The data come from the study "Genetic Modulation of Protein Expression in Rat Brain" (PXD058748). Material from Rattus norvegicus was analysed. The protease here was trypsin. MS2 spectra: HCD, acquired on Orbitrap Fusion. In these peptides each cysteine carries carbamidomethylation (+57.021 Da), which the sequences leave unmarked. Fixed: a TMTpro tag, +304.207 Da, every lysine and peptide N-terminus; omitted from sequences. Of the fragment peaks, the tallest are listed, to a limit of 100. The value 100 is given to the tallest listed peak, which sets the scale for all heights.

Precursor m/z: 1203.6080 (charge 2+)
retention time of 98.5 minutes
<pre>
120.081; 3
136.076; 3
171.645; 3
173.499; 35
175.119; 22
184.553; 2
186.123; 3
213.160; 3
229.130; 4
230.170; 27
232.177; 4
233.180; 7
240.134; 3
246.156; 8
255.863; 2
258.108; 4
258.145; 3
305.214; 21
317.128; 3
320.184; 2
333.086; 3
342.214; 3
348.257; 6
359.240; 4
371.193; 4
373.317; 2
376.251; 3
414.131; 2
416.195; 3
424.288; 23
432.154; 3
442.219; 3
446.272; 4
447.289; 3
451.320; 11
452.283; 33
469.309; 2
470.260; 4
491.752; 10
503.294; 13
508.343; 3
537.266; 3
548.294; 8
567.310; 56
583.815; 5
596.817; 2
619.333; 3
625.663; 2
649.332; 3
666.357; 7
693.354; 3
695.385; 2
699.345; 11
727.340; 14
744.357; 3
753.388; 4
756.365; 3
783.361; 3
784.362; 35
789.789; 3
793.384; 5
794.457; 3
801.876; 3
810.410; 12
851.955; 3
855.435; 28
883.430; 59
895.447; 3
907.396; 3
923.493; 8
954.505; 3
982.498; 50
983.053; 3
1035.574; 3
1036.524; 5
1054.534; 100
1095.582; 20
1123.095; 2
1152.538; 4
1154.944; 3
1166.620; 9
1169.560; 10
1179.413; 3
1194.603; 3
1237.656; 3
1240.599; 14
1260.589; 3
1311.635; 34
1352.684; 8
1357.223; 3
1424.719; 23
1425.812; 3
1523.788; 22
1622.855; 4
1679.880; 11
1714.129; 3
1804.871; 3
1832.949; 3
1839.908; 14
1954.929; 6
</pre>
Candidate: FDCGVVIAADMLGSYGSLAR
Match probability: 0.99
Other contenders: none in contention
Formula: C99[13C]7H169N25[15N]2O32S2; Matched intensity: 78%; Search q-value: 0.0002; From protein: Proteasome subunit beta type-4 (Psmb4, P34067); Observed mass: 2405.201 Da
Marked peaks:
m/z 175.119: y1
m/z 246.156: y2
m/z 359.240: y3
m/z 446.272: y4
m/z 503.294: y5
m/z 666.357: y6
m/z 753.388: y7
m/z 810.410: y8
m/z 923.493: y9
m/z 1054.534: y10
m/z 1169.560: y11
m/z 1240.599: y12
m/z 1311.635: y13
m/z 1424.719: y14
m/z 1523.788: y15
m/z 1622.855: y16
m/z 1679.880: y17
m/z 1839.908: y18
m/z 1954.929: y19
m/z 452.283: b1
m/z 567.310: b2
m/z 727.340: b3
m/z 784.362: b4
m/z 883.430: b5
m/z 982.498: b6
m/z 1095.582: b7
m/z 1166.620: b8
m/z 1237.656: b9
m/z 1352.684: b10
m/z 229.130: y2-NH3
m/z 342.214: y3-NH3
m/z 649.332: y6-NH3
m/z 793.384: y8-NH3
m/z 1036.524: y10-H2O
m/z 1152.538: y11-NH3
m/z 424.288: a1
m/z 699.345: a3
m/z 756.365: a4
m/z 855.435: a5
m/z 954.505: a6
m/z 1194.603: prec-H2O 2+
m/z 213.160: int. VI
m/z 240.134: int. LGS-H2O
m/z 258.108: int. AAD
m/z 258.145: int. LGS
m/z 317.128: int. CGV
m/z 333.086: int. DCG
m/z 371.193: int. IAAD
m/z 416.195: int. CGVV
m/z 432.154: int. DCGV
m/z 120.081: imm F
m/z 136.076: imm Y
m/z 305.214: intact tag